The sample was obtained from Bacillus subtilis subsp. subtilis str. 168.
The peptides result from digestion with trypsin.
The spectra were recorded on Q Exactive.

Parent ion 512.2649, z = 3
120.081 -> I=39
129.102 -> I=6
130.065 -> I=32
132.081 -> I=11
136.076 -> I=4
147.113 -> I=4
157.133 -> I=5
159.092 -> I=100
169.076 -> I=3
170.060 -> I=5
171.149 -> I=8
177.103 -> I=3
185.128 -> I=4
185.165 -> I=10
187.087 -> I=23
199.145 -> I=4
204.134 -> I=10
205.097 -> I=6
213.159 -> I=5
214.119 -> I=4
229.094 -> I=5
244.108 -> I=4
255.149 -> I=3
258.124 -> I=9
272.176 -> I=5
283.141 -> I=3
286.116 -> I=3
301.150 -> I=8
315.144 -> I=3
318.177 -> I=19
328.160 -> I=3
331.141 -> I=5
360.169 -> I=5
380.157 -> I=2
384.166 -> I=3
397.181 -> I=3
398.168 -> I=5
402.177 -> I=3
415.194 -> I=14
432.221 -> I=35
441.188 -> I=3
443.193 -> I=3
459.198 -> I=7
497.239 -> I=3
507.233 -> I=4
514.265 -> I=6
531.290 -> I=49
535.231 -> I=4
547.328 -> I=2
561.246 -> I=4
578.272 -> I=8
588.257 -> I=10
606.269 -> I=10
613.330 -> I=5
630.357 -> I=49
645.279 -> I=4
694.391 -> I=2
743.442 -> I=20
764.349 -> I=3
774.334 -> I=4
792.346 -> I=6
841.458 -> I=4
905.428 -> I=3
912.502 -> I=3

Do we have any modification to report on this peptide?
None to report.

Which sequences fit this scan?
1. FGSGWAWLVVNNGK: 0.99

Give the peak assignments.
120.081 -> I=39 [immonium F]
129.102 -> I=6 [y(1)-H2O+]
130.065 -> I=32 [n/a]
132.081 -> I=11 [n/a]
136.076 -> I=4 [n/a]
147.113 -> I=4 [y(1)+]
157.133 -> I=5 [n/a]
159.092 -> I=100 [immonium W]
169.076 -> I=3 [n/a]
170.060 -> I=5 [n/a]
171.149 -> I=8 [VV-CO internal]
177.103 -> I=3 [a(2)+]
185.128 -> I=4 [n/a]
185.165 -> I=10 [LV-CO internal]
187.087 -> I=23 [b(2)-H2O+]
199.145 -> I=4 [VV internal]
204.134 -> I=10 [y(2)+]
205.097 -> I=6 [b(2)+]
213.159 -> I=5 [LV internal]
214.119 -> I=4 [VN internal]
229.094 -> I=5 [NN internal]
244.108 -> I=4 [GW internal]
255.149 -> I=3 [n/a]
258.124 -> I=9 [WA internal]
272.176 -> I=5 [n/a]
283.141 -> I=3 [n/a]
286.116 -> I=3 [NNG internal]
301.150 -> I=8 [y(3)-NH3+]
315.144 -> I=3 [GWA internal]
318.177 -> I=19 [y(3)+]
328.160 -> I=3 [VNN internal]
331.141 -> I=5 [b(4)-H2O+]
360.169 -> I=5 [n/a]
380.157 -> I=2 [n/a]
384.166 -> I=3 [n/a]
397.181 -> I=3 [n/a]
398.168 -> I=5 [n/a]
402.177 -> I=3 [SGWA internal]
415.194 -> I=14 [y(4)-NH3+]
432.221 -> I=35 [y(4)+]
441.188 -> I=3 [n/a]
443.193 -> I=3 [n/a]
459.198 -> I=7 [n/a]
497.239 -> I=3 [n/a]
507.233 -> I=4 [a(5)+]
514.265 -> I=6 [y(5)-NH3+]
531.290 -> I=49 [y(5)+]
535.231 -> I=4 [b(5)+]
547.328 -> I=2 [n/a]
561.246 -> I=4 [n/a]
578.272 -> I=8 [a(6)+]
588.257 -> I=10 [b(6)-H2O+]
606.269 -> I=10 [b(6)+]
613.330 -> I=5 [y(6)-NH3+]
630.357 -> I=49 [y(6)+]
645.279 -> I=4 [n/a]
694.391 -> I=2 [n/a]
743.442 -> I=20 [y(7)+]
764.349 -> I=3 [a(7)+]
774.334 -> I=4 [b(7)-H2O+]
792.346 -> I=6 [b(7)+]
841.458 -> I=4 [n/a]
905.428 -> I=3 [b(8)+]
912.502 -> I=3 [y(8)-NH3+]

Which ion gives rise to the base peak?
m/z 159.092 is immonium W: the immonium ion of tryptophan.

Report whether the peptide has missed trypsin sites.
Missed sites: 0.